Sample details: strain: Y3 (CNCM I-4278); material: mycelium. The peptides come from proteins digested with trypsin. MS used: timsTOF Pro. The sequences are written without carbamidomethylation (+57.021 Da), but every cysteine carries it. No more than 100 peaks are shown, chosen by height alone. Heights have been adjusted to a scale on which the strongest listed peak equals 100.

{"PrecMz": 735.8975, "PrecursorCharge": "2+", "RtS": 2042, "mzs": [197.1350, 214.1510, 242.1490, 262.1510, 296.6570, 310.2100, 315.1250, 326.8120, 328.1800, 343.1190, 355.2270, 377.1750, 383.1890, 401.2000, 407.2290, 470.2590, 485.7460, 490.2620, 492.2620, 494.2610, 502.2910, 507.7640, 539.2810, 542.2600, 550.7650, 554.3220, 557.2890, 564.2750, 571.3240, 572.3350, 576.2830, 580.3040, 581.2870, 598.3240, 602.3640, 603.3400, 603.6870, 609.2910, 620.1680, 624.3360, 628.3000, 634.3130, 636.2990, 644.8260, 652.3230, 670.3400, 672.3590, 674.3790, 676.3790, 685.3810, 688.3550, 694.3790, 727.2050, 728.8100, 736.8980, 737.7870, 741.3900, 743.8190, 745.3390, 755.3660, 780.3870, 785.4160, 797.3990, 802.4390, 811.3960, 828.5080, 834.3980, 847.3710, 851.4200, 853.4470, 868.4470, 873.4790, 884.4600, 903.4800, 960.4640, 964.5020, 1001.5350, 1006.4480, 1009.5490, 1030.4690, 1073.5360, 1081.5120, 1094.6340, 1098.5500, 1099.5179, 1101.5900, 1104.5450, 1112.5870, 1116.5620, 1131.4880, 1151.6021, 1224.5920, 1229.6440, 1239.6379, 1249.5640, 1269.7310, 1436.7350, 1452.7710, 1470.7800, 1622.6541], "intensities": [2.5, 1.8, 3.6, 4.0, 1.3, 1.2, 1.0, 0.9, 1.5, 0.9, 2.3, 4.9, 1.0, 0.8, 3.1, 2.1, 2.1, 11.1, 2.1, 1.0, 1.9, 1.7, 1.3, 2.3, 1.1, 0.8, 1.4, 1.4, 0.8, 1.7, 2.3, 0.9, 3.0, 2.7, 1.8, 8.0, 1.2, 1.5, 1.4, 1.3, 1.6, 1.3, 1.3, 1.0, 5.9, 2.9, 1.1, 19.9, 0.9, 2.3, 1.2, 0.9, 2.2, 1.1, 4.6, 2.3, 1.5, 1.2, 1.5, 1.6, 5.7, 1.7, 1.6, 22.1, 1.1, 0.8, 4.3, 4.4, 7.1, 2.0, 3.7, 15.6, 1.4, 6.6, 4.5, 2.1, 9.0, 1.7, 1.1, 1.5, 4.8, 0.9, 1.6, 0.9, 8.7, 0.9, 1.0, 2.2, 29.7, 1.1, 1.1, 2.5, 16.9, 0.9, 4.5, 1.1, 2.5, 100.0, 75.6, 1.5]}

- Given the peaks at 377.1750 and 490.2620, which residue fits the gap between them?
  That is a gap of 113.0870, so it matches leucine or isoleucine (L/I) (residue mass 113.0841).

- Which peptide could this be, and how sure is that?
    QLIDQAQALLDSR (very strong, 99%)

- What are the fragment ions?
  214.1510: a2
242.1490: b2
262.1510: y2
355.2270: b3
377.1750: y3
470.2590: b4
490.2620: y4
492.2620: y9-H2O++
580.3040: b5-H2O
581.2870: b5-NH3
598.3240: b5
603.3400: y5
652.3230: b6-NH3
674.3790: y6
780.3870: b7-NH3
785.4160: y7-NH3
797.3990: b7
802.4390: y7
851.4200: b8-NH3
868.4470: b8
873.4790: y8
964.5020: b9-NH3
1001.5350: y9
1094.6340: b10
1098.5500: y10-H2O
1099.5179: y10-NH3
1116.5620: y10
1229.6440: y11
1470.7800: precursor